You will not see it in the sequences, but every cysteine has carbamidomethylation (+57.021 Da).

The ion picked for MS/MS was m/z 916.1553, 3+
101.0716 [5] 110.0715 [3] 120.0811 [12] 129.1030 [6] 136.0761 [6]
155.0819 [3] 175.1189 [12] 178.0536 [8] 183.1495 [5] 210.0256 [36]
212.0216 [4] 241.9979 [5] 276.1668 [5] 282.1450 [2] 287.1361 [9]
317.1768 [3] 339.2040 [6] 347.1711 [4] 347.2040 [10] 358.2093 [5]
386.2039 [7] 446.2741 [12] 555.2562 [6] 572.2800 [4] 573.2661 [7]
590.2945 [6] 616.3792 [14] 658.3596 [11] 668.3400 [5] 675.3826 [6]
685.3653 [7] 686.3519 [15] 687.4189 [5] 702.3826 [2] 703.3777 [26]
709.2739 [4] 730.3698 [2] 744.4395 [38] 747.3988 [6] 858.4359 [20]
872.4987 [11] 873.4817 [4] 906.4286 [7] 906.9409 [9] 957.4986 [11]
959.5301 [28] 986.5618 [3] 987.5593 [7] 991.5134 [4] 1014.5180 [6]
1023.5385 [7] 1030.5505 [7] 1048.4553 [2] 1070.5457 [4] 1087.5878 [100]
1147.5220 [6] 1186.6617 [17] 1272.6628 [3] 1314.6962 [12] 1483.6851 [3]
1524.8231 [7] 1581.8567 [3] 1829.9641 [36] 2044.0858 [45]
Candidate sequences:
#1 TANVFGIPTTYGPLQVGASQGAGIVATR (0.99)
Chemical formula: C122H196N34O38 | Bond coverage: 16 of 27 | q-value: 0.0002
Fragment matches:
101.0716  immonium Q
120.0811  immonium F
136.0761  immonium Y
155.0819  b2-H2O
175.1189  y1
276.1668  y2
287.1361  b3
339.2040  int PLQ
347.2040  y3
358.2093  a4
386.2039  b4
446.2741  y4
572.2800  b6-H2O
573.2661  b6-NH3
590.2945  b6
616.3792  y6
675.3826  a7
685.3653  b7-H2O
686.3519  b7-NH3
687.4189  y7
703.3777  b7
744.4395  y8
872.4987  y9
959.5301  y10
1087.5878  y12
1186.6617  y13
1581.8567  y17
2044.0858  y21

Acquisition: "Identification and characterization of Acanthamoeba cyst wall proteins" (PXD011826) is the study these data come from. Organism of origin: Acanthamoeba castellanii str. Neff. Proteomic identification of cyst wall proteins of Acanthamoeba castellanii from purified mature cyst walls. Biological replicates were digested in solution or in gel with trypsin or chymotrypsin and analysed by LC-MS/MS to identify lectin families. Sample details: strain: Neff; material: purified mature cyst walls. Protease used: trypsin.